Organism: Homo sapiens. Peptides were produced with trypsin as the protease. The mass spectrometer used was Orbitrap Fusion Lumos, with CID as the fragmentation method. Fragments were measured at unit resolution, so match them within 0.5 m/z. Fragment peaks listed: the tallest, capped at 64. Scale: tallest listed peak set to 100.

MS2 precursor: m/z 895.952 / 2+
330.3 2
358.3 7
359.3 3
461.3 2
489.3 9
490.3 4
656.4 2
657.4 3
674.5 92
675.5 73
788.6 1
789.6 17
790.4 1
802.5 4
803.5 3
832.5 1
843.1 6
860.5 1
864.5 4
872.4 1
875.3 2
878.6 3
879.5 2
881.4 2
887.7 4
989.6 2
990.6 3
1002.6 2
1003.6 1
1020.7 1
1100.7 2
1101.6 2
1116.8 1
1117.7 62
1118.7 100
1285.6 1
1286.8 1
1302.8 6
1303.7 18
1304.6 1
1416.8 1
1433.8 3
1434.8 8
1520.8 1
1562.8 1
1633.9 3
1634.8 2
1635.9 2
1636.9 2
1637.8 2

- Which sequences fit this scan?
  [TMT6plex]-QMPSESLDPAFSPR (0.99)

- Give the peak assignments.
  330.3 a1, 358.3 b1, 359.3 y3, 461.3 a2, 489.3 b2, 490.3 b2 isotope, 656.4 b4-NH3, 657.4 y6-NH3, 674.5 y6, 789.6 y7, 790.4 y7 isotope, 802.5 b5, 1002.6 b7, 1117.7 b8, 1118.7 y10, 1302.8 y12, 1433.8 y13

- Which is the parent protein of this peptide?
  BRISC complex subunit Abraxas 2 (ABRAXAS2, Q15018), residues 269 to 282.

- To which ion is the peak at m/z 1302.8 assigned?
  m/z 1302.8 is assigned as y12, that is, the last 12 residues (PSESLDPAFSPR), charge 1+.

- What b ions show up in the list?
  b1, b2, b5, b7 and b8.

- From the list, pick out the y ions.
  y3, y6, y7, y10, y12 and y13.